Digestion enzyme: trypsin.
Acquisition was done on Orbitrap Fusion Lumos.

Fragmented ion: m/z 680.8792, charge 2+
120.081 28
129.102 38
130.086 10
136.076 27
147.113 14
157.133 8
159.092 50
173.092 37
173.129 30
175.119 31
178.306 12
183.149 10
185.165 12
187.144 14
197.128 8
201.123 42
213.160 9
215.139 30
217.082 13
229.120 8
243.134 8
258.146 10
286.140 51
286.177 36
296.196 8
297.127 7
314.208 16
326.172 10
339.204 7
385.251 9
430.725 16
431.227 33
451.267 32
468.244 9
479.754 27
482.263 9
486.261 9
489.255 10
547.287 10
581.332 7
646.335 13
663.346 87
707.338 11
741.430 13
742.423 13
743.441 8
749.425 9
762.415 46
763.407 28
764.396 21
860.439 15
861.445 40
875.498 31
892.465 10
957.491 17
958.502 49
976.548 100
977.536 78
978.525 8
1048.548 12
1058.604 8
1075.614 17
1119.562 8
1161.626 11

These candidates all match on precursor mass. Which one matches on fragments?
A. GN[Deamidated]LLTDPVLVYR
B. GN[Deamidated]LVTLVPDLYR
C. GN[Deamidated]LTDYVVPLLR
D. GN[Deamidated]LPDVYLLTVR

Answer: B (GN[Deamidated]LVTLVPDLYR). The b and y ion matches total 3 for A, 9 for B, 3 for C and 3 for D.

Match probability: 0.98
Fragment ions: 136.076 [imm Y], 175.119 [y1], 258.146 [a3], 286.140 [b3], 296.196 [int(LVT-H2O)], 314.208 [int(LVT)], 326.172 [int(PDL)], 451.267 [y3], 468.244 [b5-H2O], 486.261 [b5], 581.332 [b6-H2O], 663.346 [y5], 762.415 [y6], 875.498 [y7], 976.548 [y8], 1075.614 [y9]